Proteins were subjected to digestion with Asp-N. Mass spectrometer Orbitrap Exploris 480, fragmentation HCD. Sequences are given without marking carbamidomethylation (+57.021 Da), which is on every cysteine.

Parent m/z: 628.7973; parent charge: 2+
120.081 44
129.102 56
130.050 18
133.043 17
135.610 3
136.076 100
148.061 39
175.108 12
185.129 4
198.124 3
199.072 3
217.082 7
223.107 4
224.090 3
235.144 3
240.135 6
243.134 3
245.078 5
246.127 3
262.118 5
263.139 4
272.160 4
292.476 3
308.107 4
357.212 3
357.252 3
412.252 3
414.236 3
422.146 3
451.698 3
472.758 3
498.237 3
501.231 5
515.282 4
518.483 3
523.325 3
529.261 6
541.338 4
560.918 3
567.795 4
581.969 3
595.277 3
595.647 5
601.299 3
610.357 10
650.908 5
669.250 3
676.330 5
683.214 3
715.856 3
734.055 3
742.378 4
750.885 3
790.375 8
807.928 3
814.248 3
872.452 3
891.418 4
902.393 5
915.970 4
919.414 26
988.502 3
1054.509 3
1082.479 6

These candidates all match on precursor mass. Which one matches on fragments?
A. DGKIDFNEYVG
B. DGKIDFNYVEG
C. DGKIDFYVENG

Answer: A
For the b and y ions, the match counts are 7 for A, 4 for B and 3 for C.

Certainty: 90%
Labelled peaks:
175.108 y2
414.236 b4
529.261 b5
676.330 b6
790.375 b7
919.414 b8
1082.479 b9
902.393 b8-NH3
451.698 b8-NH3^2
891.418 a8
235.144 int(YV-CO)
262.118 int(FN)
263.139 int(YV)
357.212 int(KID)
120.081 imm. F
136.076 imm. Y